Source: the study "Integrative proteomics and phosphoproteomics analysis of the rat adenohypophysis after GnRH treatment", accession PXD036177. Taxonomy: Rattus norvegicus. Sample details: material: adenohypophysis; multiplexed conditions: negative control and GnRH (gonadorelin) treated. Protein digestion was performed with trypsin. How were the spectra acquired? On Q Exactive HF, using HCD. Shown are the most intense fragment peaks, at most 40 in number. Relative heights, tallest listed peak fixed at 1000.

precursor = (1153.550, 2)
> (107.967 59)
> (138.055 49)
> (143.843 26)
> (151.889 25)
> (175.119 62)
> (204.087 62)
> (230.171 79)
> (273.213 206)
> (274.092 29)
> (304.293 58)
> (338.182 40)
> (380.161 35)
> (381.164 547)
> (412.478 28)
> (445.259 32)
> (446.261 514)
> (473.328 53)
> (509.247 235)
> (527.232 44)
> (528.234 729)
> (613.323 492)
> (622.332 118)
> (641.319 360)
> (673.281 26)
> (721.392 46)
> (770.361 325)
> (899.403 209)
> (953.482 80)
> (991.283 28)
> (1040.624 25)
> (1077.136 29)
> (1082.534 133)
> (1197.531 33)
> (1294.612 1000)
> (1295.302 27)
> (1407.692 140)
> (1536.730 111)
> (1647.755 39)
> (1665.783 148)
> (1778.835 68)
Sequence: [TMT6plex]-C[Trioxidation]FIEEIPDETMVIGNYR, probability 90%
Modifications: a TMT 6/10/11-plex tag on the N-terminus and trioxidation on C1 | Molecular formula: C97[13C]4H157N22[15N]O34S2 | Matched intensity: 77% | Backbone bonds with an ion: 13 of 16 | Measured neutral mass: 2305.085 Da
Fragment annotation: y1 at 175.119, cleaved tag at 230.171, y2 at 338.182, b1 at 381.164, y4 at 509.247, b2 at 528.234, a3 at 613.323, y5 at 622.332, b3 at 641.319, y6 at 721.392, b4 at 770.361, b5 at 899.403, y8 at 953.482, y9 at 1082.534, y11 at 1294.612, y12 at 1407.692, y13 at 1536.730, y14-18 at 1647.755, y14 at 1665.783